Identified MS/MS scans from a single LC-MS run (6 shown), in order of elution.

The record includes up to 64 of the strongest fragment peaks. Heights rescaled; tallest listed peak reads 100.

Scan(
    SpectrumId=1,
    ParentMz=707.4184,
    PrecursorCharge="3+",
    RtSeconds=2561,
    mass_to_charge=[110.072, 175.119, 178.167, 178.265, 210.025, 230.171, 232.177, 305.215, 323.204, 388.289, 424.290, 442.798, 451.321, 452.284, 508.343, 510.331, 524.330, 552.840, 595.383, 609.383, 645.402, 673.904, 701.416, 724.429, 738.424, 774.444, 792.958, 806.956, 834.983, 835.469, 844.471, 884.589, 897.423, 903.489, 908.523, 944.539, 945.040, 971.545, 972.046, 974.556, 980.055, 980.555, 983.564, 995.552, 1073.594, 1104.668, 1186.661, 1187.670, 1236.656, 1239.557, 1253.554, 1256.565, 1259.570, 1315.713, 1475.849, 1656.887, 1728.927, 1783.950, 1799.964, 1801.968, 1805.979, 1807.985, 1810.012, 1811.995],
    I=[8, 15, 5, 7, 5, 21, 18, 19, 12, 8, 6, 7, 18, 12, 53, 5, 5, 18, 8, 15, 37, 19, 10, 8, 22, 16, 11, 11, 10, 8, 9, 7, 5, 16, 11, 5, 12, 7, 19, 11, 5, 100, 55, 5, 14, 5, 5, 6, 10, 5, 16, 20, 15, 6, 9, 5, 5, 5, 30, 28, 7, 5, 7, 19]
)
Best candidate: (+304.21)-FK(+304.21)YGIEEHGK(+304.21)
Chance of being right: 0.99
Alternative assignments: none found
Modifications: a TMTpro tag on the N-terminus, a TMTpro tag on K2 and a TMTpro tag on K10
Monoisotopic mass: 2119.2248 Da
Precursor error: +4.1 ppm
Species: Mus musculus
Precursor neutral mass: 2119.233 Da
Peak identities: 451.321 (y1); 508.343 (y2); 645.402 (y3); 323.204 (y3++); 774.444 (y4); 903.489 (y5); 1073.594 (y7); 1236.656 (y8); 834.983 (y9++); 452.284 (b1); 884.589 (b2); 442.798 (b2++); 524.330 (b3++); 1104.668 (b4); 552.840 (b4++); 609.383 (b5++); 673.904 (b6++); 1475.849 (b7); 738.424 (b7++); 806.956 (b8++); 835.469 (b9++); 424.290 (a1); 701.416 (precursor-H2O+++); 110.072 (imm(H)); 305.215 (whole tag)

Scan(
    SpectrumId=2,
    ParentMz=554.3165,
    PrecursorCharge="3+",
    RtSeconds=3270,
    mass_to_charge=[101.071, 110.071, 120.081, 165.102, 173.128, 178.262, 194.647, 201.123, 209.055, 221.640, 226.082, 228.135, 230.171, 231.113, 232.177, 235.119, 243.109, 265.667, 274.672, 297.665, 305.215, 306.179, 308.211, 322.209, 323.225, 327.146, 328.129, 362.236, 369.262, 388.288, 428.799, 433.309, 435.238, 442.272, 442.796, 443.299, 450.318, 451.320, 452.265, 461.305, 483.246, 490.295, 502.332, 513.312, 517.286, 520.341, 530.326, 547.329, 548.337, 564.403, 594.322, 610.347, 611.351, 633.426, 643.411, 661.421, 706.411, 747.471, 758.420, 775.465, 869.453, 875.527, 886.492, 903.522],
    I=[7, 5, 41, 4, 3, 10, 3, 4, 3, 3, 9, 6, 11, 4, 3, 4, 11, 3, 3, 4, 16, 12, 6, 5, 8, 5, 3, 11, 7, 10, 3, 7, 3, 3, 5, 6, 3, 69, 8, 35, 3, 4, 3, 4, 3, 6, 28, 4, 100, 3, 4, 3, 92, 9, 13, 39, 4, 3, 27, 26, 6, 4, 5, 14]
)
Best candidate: (+304.21)-GVSINQFC(+57.02)K(+304.21)
Chance of being right: 0.99
Alternative assignments: none found
Modifications: a TMTpro tag on the N-terminus, carbamidomethylation on C8 and a TMTpro tag on K9
Monoisotopic mass: 1659.9264 Da
Precursor error: +0.8 ppm
Species: Mus musculus
Precursor neutral mass: 1659.928 Da
Peak identities: 451.320 (y1); 611.351 (y2); 306.179 (y2++); 758.420 (y3); 362.236 (b1); 461.305 (b2); 548.337 (b3); 661.421 (b4); 775.465 (b5); 903.522 (b6); 594.322 (y2-NH3); 297.665 (y2-NH3++); 869.453 (y4-NH3); 443.299 (b2-H2O); 530.326 (b3-H2O); 643.411 (b4-H2O); 433.309 (a2); 520.341 (a3); 633.426 (a4); 747.471 (a5); 875.527 (a6); 173.128 (SI-CO internal); 201.123 (SI internal); 228.135 (IN internal); 243.109 (NQ internal); 101.071 (imm(Q)); 120.081 (imm(F)); 305.215 (whole tag)

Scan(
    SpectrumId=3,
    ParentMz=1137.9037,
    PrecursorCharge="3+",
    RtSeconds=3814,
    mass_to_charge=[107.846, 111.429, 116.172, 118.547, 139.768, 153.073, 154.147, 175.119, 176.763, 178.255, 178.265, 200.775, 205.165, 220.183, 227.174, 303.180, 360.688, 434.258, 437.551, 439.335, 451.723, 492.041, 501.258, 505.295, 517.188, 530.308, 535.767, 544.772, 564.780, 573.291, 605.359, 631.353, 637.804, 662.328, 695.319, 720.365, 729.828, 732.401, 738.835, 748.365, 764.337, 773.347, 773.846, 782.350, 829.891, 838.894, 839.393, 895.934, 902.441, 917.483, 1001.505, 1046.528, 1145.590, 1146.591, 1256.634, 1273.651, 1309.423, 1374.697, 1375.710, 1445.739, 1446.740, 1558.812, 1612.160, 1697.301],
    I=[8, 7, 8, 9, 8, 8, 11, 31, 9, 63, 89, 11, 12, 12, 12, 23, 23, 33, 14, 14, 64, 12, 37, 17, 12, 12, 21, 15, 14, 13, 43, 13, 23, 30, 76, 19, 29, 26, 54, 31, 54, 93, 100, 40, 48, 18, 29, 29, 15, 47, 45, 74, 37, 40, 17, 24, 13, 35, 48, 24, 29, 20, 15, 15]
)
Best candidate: (+304.21)-EAM(+15.99)C(+57.02)PGVSGEDSSLLLATQVEGQTTNLQR
Chance of being right: 0.90
Alternative assignments: none found
Modifications: a TMTpro tag on the N-terminus, oxidation on M3 and carbamidomethylation on C4
Monoisotopic mass: 3410.6618 Da
Precursor error: +8.0 ppm
Species: Mus musculus
Precursor neutral mass: 3410.689 Da
Peak identities: 175.119 (y1); 303.180 (y2); 530.308 (y4); 631.353 (y5); 732.401 (y6); 917.483 (y8); 1046.528 (y9); 1145.590 (y10); 1273.651 (y11); 1374.697 (y12); 1445.739 (y13); 1558.812 (y14); 434.258 (b1); 505.295 (b2); 564.780 (y10-NH3++); 1256.634 (y11-NH3); 748.365 (b4-CH4SO); 902.441 (b6-CH4SO); 1001.505 (b7-CH4SO); 1146.591 (y10 13C); 1375.710 (y12 13C); 1446.740 (y13 13C)

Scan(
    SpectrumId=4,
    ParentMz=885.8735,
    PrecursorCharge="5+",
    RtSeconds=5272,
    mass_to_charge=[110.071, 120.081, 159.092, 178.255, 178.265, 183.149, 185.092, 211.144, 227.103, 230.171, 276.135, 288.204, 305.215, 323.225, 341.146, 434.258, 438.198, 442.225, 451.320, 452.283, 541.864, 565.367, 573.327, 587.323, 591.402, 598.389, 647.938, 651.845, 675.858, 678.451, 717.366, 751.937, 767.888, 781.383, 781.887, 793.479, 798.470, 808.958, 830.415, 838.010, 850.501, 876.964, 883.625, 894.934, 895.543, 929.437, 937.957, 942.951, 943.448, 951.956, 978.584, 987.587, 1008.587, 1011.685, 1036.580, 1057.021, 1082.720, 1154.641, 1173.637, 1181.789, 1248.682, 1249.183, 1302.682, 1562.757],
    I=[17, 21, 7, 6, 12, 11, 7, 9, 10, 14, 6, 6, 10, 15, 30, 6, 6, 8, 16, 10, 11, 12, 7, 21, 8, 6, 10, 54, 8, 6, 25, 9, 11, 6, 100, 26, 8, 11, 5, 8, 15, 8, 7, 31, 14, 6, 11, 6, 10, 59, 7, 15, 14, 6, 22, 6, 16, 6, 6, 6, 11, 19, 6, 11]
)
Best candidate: (+304.21)-FILDGWHEMEPENPLFQPSPSM(+15.99)NNLVAQK(+304.21)K(+304.21)
Chance of being right: 0.99
Alternative assignments: none found
Modifications: a TMTpro tag on the N-terminus, oxidation on M22, a TMTpro tag on K29 and a TMTpro tag on K30
Monoisotopic mass: 4424.3119 Da
Precursor error: +4.3 ppm
Species: Mus musculus
Precursor neutral mass: 4424.331 Da
Peak identities: 451.320 (y1); 883.625 (y2); 1011.685 (y3); 1082.720 (y4); 541.864 (y4++); 1181.789 (y5); 591.402 (y5++); 647.938 (y6++); 452.283 (b1); 565.367 (b2); 678.451 (b3); 793.479 (b4); 850.501 (b5); 1036.580 (b6); 1173.637 (b7); 587.323 (b7++); 1302.682 (b8); 651.845 (b8++); 717.366 (b9++); 1562.757 (b10); 781.887 (b10++); 830.415 (b11++); 894.934 (b12++); 951.956 (b13++); 1057.021 (b15++); 942.951 (b13-H2O++); 943.448 (b13-NH3++); 1008.587 (a6); 183.149 (PL-CO internal); 185.092 (PS internal); 211.144 (PL internal); 227.103 (EP internal); 276.135 (FQ internal); 341.146 (PEN internal); 438.198 (PENP internal); 110.071 (imm(H)); 120.081 (imm(F)); 159.092 (imm(W)); 305.215 (whole tag)

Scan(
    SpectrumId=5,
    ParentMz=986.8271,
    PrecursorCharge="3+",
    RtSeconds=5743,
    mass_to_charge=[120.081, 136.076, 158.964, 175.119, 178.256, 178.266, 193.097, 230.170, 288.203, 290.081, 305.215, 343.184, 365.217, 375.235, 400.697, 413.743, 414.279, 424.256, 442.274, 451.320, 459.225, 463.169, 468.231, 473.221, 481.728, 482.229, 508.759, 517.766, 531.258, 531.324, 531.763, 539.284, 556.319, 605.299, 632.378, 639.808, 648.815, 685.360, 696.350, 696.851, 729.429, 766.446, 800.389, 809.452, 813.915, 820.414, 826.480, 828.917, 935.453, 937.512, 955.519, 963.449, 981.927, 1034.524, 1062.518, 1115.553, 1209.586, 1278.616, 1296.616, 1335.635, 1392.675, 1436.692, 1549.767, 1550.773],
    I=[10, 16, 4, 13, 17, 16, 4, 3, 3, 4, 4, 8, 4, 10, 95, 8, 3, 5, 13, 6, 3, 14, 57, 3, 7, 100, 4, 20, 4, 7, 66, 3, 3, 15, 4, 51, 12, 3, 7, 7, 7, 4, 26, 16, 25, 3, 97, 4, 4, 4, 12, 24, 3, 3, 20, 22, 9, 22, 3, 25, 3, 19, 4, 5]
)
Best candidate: (+304.21)-HGGEDYVFSLLTGYC(+57.02)EPPTGVSLR
Chance of being right: 0.99
Alternative assignments: none found
Modifications: a TMTpro tag on the N-terminus and carbamidomethylation on C15
Monoisotopic mass: 2957.4554 Da
Precursor error: +1.4 ppm
Species: Mus musculus
Precursor neutral mass: 2957.459 Da
Peak identities: 175.119 (y1); 288.203 (y2); 375.235 (y3); 531.324 (y5); 632.378 (y6); 729.429 (y7); 365.217 (y7++); 826.480 (y8); 413.743 (y8++); 955.519 (y9); 1115.553 (y10); 1278.616 (y11); 639.808 (y11++); 1335.635 (y12); 1436.692 (y13); 1549.767 (y14); 442.274 (b1); 556.319 (b3); 685.360 (b4); 343.184 (b4++); 800.389 (b5); 400.697 (b5++); 963.449 (b6); 482.229 (b6++); 1062.518 (b7); 531.763 (b7++); 1209.586 (b8); 605.299 (b8++); 1296.616 (b9); 648.815 (b9++); 1392.675 (b23++); 809.452 (y8-NH3); 937.512 (y9-H2O); 473.221 (b6-H2O++); 696.350 (b10-H2O++); 414.279 (a1); 935.453 (a6); 1034.524 (a7); 290.081 (C(+57.02)E internal); 539.284 (PPTGVS internal); 120.081 (imm(F)); 136.076 (imm(Y)); 305.215 (whole tag); 696.851 (b10-H2O++ 13C); 1550.773 (y14 13C)

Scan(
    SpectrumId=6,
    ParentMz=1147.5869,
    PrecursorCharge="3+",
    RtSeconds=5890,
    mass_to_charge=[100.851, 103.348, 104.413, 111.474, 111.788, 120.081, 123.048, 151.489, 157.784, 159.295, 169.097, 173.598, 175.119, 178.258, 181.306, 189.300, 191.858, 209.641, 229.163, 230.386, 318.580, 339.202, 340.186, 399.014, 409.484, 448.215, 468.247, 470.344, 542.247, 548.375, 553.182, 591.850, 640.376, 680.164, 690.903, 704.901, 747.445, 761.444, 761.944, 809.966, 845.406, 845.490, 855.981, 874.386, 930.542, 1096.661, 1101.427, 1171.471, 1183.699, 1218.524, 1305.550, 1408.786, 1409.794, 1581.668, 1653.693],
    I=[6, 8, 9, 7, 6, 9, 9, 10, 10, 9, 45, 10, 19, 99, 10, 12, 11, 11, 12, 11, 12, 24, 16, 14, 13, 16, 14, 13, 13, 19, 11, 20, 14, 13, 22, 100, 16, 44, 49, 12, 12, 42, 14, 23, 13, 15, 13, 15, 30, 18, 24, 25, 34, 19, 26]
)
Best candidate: (+304.21)-FRLNFLSPELPAVAEFSTNETMGHSADR
Chance of being right: 0.90
Alternative assignments: none found
Modifications: a TMTpro tag on the N-terminus
Monoisotopic mass: 3439.7155 Da
Precursor error: +6.8 ppm
Species: Mus musculus
Precursor neutral mass: 3439.739 Da
Peak identities: 175.119 (y1); 448.215 (y4); 874.386 (y8); 1218.524 (y11); 1305.550 (y12); 1581.668 (y14); 591.850 (b7++); 640.376 (b8++); 1408.786 (b9); 704.901 (b9++); 761.444 (b10++); 809.966 (b11++); 845.490 (b12++); 930.542 (b14++); 339.202 (PAVA internal); 340.186 (PEL internal); 468.247 (PAVAE internal); 120.081 (imm(F)); 761.944 (b10++ 13C); 1409.794 (b9 13C)

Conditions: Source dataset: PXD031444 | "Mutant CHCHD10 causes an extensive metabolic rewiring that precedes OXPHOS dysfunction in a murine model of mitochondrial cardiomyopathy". Source species: Mus musculus. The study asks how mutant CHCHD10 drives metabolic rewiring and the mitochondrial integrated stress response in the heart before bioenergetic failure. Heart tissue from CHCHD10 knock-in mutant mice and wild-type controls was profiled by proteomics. Conditions of this sample: material: heart. Proteolysis: trypsin. Run on Orbitrap Fusion Lumos, fragmented with HCD.